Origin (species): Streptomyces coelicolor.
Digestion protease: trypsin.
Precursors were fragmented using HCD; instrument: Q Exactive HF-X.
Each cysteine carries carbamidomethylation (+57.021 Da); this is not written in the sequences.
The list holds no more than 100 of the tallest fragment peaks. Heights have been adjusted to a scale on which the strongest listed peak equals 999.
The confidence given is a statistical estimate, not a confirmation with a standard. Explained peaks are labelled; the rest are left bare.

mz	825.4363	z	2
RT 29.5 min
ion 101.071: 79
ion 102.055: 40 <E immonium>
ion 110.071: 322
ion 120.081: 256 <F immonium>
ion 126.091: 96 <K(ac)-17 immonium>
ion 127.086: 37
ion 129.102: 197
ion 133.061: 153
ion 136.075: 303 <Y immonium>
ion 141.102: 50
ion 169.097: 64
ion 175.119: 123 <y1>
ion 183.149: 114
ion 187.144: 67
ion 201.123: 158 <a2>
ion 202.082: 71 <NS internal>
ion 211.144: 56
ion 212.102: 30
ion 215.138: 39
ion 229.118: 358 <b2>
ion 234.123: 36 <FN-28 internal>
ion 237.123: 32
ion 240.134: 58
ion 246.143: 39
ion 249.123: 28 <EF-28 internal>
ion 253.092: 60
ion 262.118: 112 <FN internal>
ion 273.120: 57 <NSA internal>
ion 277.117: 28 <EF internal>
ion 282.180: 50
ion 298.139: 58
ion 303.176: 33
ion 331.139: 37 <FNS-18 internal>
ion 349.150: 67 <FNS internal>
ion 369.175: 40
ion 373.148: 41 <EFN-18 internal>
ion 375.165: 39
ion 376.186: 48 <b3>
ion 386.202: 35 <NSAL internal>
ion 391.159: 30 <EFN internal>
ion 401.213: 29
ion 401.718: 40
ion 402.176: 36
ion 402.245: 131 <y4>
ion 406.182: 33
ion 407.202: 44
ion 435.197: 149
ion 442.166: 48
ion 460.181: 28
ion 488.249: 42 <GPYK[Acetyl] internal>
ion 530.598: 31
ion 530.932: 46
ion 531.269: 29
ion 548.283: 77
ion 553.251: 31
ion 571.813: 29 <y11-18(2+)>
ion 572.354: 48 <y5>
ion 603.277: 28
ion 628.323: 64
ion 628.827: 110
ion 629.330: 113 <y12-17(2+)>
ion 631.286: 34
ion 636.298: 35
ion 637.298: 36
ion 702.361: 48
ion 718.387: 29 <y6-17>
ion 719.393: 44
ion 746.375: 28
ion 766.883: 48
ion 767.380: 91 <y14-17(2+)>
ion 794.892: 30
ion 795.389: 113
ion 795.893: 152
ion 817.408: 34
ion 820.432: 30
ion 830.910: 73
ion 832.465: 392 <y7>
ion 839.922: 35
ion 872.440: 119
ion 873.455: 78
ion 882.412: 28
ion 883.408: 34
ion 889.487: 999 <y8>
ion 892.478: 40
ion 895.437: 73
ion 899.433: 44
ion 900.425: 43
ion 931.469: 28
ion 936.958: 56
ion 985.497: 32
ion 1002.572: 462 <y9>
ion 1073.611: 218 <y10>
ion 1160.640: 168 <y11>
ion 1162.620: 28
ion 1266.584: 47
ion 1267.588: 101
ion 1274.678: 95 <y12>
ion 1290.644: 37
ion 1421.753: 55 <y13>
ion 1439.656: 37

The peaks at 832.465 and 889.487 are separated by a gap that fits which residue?
It works out to 57.022, which fits glycine (G) (residue mass 57.021).

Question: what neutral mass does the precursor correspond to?
The neutral mass is 1648.858 Da, from (m/z − 1.00728) × 2.

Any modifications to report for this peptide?
Yes, it bears acetylation on K11.

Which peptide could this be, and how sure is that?
VEFNSALGPYK[Acetyl]GGLR
Reliability: secure

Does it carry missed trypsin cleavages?
Zero missed sites.